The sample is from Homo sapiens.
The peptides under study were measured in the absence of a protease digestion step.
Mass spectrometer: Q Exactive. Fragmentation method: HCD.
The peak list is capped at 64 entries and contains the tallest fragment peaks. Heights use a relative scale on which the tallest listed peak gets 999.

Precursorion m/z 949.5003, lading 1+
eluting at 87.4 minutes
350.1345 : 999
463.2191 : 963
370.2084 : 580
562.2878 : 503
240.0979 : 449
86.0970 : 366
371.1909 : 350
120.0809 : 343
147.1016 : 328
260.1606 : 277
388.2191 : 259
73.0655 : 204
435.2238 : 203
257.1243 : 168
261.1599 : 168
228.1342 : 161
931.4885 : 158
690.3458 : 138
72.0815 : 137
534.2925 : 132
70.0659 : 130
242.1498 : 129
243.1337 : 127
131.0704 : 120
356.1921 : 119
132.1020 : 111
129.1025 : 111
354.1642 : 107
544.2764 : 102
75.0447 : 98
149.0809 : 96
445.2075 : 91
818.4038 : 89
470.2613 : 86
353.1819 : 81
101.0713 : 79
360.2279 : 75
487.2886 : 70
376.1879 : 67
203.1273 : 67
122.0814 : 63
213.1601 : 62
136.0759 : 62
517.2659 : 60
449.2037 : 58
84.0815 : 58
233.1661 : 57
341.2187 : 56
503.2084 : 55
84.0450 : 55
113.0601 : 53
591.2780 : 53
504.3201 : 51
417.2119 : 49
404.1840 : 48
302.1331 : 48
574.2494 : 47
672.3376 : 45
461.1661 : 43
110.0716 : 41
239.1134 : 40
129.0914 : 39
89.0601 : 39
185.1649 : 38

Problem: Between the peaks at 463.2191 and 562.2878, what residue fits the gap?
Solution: The peaks are 99.0687 apart, matching valine (V) with residue mass 99.0684.

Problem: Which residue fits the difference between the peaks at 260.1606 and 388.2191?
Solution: The match is glutamine (Q): gap 128.0585, residue mass 128.0586.

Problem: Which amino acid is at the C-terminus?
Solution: That is leucine or isoleucine (L/I).

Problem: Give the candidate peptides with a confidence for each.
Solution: SDFLVQQL
Confidence: confident
Other candidates: none

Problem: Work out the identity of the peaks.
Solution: y1 (132.1020) | y2 (260.1606) | y3 (388.2191) | y4 (487.2886) | b3 (350.1345) | b4 (463.2191) | b5 (562.2878) | b6 (690.3458) | b7 (818.4038) | y2-H2O (242.1498) | y3-H2O (370.2084) | y4-NH3 (470.2613) | b4-H2O (445.2075) | b5-H2O (544.2764) | b6-H2O (672.3376) | a4 (435.2238) | a5 (534.2925) | prec-H2O (931.4885) | int. LV-CO (185.1649) | int. LV (213.1601) | int. VQ (228.1342) | int. FL-CO (233.1661) | int. QQ (257.1243) | int. FL (261.1599) | int. LVQ (341.2187) | int. VQQ (356.1921) | int. FLV (360.2279) | int. DFL (376.1879) | imm V (72.0815) | imm Q-NH3 (84.0450) | imm L/I (86.0970) | imm Q (101.0713) | imm F (120.0809)

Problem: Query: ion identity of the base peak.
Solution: You are looking at b3 at m/z 350.1345, which corresponds to the first 3 residues (SDF), charge 1+.

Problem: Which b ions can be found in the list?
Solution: b3, b4, b5, b6 and b7.

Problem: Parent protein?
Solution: Kelch-like ECH-associated protein 1 (KEAP1, Q14145), residues 172 to 179.

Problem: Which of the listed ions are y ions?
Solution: y1, y2, y3 and y4.